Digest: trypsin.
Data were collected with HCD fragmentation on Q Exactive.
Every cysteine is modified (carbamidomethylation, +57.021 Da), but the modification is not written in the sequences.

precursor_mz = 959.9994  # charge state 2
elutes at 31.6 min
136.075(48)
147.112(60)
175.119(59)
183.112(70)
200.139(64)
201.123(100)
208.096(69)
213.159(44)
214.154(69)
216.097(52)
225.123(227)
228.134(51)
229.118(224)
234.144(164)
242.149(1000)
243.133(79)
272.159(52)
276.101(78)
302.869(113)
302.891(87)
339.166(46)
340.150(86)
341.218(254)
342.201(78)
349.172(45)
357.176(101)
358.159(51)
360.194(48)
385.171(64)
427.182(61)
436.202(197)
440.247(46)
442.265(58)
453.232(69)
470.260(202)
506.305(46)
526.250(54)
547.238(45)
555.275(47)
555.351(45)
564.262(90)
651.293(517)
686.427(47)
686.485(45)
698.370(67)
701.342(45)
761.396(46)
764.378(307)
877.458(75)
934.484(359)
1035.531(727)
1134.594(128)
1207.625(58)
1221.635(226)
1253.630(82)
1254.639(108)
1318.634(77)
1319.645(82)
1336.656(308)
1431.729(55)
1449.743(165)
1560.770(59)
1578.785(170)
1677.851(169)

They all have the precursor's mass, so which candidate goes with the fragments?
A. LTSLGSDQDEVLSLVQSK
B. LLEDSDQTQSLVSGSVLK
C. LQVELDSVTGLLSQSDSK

(C)
b and y ions that find a matching peak: 2 for A, 1 for B and 20 for C.

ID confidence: very high, 99%
Fragment assignments:
y1 147.11
y2 234.14
y3 349.17
y4 436.20
y5 564.26
y6 651.29
y7 764.38
y8 877.46
y9 934.48
y10 1035.53
y11 1134.59
y12 1221.64
y13 1336.66
y14 1449.74
y15 1578.79
y16 1677.85
b2 242.15
b3 341.22
b4 470.26
b6 698.37
y5-NH3 547.24
y13-H2O 1318.63
y14-H2O 1431.73
y15-H2O 1560.77
b2-NH3 225.12
b4-NH3 453.23
a2 214.15
a4 442.27
internal VT-H2O 183.11
internal QV-CO 200.14
internal VT 201.12
internal SQ 216.10
internal QV 228.13
internal VE 229.12
internal EL 243.13
internal TGL 272.16
internal QVE-H2O 339.17
internal ELD-H2O 340.15
internal VEL 342.20
internal QVE 357.18
internal ELD 358.16
y13-H2O 13C 1319.65